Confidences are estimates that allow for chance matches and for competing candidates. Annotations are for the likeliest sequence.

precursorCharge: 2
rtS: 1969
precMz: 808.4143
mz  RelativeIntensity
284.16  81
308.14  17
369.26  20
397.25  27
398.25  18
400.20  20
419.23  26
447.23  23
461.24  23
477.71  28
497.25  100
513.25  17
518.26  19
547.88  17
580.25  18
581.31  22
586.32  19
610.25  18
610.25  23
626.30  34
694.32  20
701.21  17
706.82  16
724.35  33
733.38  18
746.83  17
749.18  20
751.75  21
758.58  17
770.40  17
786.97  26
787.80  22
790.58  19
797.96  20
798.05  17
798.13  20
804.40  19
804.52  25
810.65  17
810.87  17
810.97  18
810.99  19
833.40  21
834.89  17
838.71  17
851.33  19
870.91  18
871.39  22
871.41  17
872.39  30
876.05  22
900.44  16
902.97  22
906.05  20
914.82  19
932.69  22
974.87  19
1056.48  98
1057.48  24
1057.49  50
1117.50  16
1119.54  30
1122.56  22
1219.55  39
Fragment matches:
400.20	y4
497.25	y5 +P
626.30	y6 +E
871.39	y8 +MN
1056.48	y10 +GQ
1219.55	y11 +Y
610.25	y11^2+
284.16	b3 +VAL
397.25	b4 +I
1119.54	b10
369.26	a4
1057.48	y10 M+1
Putative IDs:
* VALIYGQMNEPPGAR, probability 99%
Elemental formula: C71H114N20O21S | Theoretical neutral mass: 1614.8188 Da | Precursor mass error: -2.9 ppm | Backbone bonds with an ion: 7 of 14 | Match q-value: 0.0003 | Protein match: ATP synthase subunit beta, chloroplastic (atpB, P31476) | Residues: 221-235 | Order not fixed by the main ion series: V1-L3, G6-Q7, M8-N9, P12-R15

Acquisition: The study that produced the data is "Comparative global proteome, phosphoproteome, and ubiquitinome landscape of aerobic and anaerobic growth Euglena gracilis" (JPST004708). The sample was taken from Euglena gracilis. Sample details: strain: NIES-48; material: cells; treatment: aerobic; medium: nitrogen-free modified Cramer-Myers medium pH 3.5; extract: K-epsilon-GG ubiquitin remnant peptide enrichment; method: timsTOF HT, 60 min gradient, DDA. The protein sample was treated with trypsin for digestion. Expect fragment mass errors of up to 0.5 m/z.